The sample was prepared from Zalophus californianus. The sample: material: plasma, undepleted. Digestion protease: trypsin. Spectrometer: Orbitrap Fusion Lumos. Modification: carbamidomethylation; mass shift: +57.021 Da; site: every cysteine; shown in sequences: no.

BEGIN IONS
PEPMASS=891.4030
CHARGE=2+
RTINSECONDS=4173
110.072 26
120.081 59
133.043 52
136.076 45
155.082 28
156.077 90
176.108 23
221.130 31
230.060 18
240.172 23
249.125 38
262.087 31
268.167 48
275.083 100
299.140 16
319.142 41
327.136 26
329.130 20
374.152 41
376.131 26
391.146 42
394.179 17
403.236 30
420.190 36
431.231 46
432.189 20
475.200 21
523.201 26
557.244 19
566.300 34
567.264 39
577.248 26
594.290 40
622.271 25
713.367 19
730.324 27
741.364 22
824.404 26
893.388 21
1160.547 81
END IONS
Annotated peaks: y1 at 156.077, y2 at 319.142, y3 at 420.190, y4 at 567.264, y5 at 730.324, y6 at 893.388, y9 at 1160.547, b2 at 249.125, b4 at 523.201, b5 at 622.271, b3-H2O at 391.146, a2 at 221.130, int(PG) at 155.082, int(TC) at 262.087, int(PGI) at 268.167, int(CN) at 275.083, int(YY-CO) at 299.140, int(YY) at 327.136, int(CNV) at 374.152, int(TCN) at 376.131, int(PGIY) at 431.231, int(TCNV) at 475.200, int(PGIYYF) at 741.364, immonium H at 110.072, immonium F at 120.081, immonium C(cam) at 133.043, immonium Y at 136.076
Ranking:
1. FTCNVPGIYYFTYH 99%
PTMs: only the fixed ones | Elemental formula: C86H112N18O22S | Share of listed intensity explained: 78% | Bond coverage: 9 of 13 | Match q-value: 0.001 | Precursor neutral mass: 1780.791 Da | Cleavage: one end was not made by the enzyme | Residues the ladder does not order: F1-T2, C3-N4, P6-I8